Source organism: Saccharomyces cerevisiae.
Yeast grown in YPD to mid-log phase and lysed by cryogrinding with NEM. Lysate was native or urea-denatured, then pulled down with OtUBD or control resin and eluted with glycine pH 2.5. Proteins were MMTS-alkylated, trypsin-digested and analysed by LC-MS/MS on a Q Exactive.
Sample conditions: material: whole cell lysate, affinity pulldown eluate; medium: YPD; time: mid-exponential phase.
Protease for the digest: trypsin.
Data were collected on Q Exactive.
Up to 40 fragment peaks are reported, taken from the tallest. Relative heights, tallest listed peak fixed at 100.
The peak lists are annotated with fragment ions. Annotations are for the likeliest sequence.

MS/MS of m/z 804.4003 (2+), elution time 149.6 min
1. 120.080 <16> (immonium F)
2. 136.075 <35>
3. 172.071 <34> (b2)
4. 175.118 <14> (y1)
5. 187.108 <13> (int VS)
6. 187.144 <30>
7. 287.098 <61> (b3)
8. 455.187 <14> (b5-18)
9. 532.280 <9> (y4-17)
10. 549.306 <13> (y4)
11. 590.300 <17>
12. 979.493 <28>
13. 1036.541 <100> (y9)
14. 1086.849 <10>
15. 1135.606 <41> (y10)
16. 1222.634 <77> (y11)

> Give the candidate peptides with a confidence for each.
NGDVSVGSTLENIFR (prob. 90%)